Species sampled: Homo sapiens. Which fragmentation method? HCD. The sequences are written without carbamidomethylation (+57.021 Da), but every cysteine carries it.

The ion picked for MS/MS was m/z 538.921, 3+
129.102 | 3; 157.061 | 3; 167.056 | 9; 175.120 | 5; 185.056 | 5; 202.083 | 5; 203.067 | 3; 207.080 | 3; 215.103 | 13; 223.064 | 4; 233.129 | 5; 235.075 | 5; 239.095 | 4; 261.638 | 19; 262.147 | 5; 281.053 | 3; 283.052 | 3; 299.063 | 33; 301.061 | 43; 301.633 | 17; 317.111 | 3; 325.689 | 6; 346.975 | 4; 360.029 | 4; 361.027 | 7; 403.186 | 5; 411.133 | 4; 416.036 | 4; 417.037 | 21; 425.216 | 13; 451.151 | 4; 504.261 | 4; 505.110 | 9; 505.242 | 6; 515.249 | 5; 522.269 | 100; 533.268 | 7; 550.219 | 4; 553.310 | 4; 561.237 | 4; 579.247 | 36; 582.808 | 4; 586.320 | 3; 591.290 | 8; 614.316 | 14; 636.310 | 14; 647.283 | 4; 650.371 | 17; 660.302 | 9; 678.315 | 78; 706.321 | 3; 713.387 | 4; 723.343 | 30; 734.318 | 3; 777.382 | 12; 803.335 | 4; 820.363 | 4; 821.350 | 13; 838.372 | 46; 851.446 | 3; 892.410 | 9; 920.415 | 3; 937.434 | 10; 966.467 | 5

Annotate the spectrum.
y1 (175.12), y3 (425.22), y4 (522.27), y4²⁺ (261.64), y5 (636.31), y6 (723.34), y7 (838.37), y8 (937.43), b5 (579.25), b6 (678.32), b7 (777.38), b8 (892.41), y4-H2O (504.26), y4-NH3 (505.24), y6-NH3 (706.32), y7-H2O (820.36), y7-NH3 (821.35), y8-NH3 (920.42), b5-CH4SO (515.25), b5-H2O (561.24), b6-CH4SO (614.32), b6-H2O (660.30), b7-CH4SO (713.39), internal-DS-H2O (185.06), internal-SN (202.08), internal-DS (203.07), internal-M(+15.99)S-CO (207.08), internal-VD (215.10), internal-M(+15.99)S (235.08), internal-DSN (317.11), internal-SSEV (403.19), internal-M(+15.99)SSE (451.15)

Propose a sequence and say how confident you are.
KM(+15.99)SSEVVDSNPYSR, 0.99

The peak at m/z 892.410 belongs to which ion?
You are looking at b8 at m/z 892.410, which corresponds to the first 8 residues (KMSSEVVD), charge 1+.

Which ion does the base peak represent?
For m/z 522.269, the assignment is y4: the last 4 residues (PYSR), charge 1+.

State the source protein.
Ubiquitin-like modifier-activating enzyme 5 (UBA5, Q9GZZ9), residues 42 to 55.